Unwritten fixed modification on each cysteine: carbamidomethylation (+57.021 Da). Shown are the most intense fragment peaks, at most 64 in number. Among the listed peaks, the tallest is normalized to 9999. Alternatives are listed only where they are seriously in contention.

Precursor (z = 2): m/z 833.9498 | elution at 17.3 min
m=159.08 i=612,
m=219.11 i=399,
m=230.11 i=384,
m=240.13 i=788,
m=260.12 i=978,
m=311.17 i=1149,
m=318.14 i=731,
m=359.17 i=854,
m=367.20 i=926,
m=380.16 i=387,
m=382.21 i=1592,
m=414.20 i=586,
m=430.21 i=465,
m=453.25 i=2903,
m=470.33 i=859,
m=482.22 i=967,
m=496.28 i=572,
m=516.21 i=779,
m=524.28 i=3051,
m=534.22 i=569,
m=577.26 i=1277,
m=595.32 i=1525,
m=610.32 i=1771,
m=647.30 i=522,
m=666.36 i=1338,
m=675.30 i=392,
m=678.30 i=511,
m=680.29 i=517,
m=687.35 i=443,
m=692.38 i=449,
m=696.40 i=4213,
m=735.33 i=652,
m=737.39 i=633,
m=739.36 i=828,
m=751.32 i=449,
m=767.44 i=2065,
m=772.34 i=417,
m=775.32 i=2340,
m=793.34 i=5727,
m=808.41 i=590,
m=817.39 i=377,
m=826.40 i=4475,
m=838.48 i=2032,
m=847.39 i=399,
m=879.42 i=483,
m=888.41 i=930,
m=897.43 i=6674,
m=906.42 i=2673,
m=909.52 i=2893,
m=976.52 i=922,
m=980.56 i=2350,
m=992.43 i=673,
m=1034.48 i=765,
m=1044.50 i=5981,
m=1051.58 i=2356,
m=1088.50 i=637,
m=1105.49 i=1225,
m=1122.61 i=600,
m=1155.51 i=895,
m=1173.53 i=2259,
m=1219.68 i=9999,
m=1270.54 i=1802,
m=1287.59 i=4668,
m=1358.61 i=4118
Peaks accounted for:
y8: 696.40
y9 +A: 767.44
y10 +A: 838.48
y11 +A: 909.52
y12 +A: 980.56
y13 +A: 1051.58
y14 +A: 1122.61
y15 +P: 1219.68
b2 +FA: 219.11
b8: 687.35
b4-H2O: 359.17
b5-H2O: 430.21
int(ASA): 230.11
int(AAP): 240.13
int(AAPA): 311.17
int(PAAAA): 382.21
int(PAAAAA): 453.25
Proposed peptide: FASAAPAAAAAAPAAAAAPK 90%
Chemical formula: C75H119N21O22
Monoisotopic mass: 1665.8839 Da
Precursor mass error: +0.7 ppm
Backbone bonds with an ion: 9 of 19
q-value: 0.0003
Protein match: 60S acidic ribosomal protein P0 (PPAR00522_LOCUS22097, A0A7S0YXH1)

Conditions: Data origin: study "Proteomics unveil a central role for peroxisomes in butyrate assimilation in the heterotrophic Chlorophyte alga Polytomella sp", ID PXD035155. The biological material was derived from Polytomella sp. SAG 198.80. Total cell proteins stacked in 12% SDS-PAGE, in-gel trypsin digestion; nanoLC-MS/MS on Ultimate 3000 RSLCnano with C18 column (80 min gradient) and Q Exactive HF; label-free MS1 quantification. Experimental condition: strain: SAG 198.80; material: cells; medium: HBP medium with butyrate (1 gC/L); time: exponential growth phase. The proteins underwent trypsin digestion. MS instrument: Q Exactive HF.